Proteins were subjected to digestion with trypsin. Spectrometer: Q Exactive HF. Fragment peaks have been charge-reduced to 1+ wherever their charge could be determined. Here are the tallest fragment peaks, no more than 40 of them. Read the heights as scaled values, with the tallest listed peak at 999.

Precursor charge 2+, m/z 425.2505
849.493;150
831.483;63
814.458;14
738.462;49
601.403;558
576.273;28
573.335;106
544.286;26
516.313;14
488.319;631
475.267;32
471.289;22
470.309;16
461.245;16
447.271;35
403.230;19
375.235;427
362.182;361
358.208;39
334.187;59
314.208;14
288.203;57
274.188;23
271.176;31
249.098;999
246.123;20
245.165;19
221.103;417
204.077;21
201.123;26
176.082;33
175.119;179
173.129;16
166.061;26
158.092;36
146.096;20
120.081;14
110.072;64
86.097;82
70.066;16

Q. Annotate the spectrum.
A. 175.12 y1 +R; 288.20 y2 +L; 375.24 y3 +S; 488.32 y4 +L; 601.40 y5 +L; 738.46 y6 +H; 249.10 b2 +[-17.0265]-QH; 362.18 b3 +L; 475.27 b4 +L; 158.09 y1-NH3; 271.18 y2-NH3; 358.21 y3-NH3; 470.31 y4-H2O; 471.29 y4-NH3; 544.29 b5-H2O; 221.10 a2; 334.19 a3; 447.27 a4; 849.49 precursor; 173.13 LS-CO internal; 201.12 LS internal; 314.21 LLS internal; 86.10 immonium L/I; 110.07 immonium H

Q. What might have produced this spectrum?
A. [-17.0265]-QHLLSLR 99%

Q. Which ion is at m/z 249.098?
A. m/z 249.098 represents b2, namely the first 2 residues (QH), charge 1+.

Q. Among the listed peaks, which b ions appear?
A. b2, b3 and b4.

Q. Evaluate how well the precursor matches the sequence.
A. theoretical_mz=425.2507; error=-0.5 ppm.

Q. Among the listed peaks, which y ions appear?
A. y1, y2, y3, y4, y5 and y6.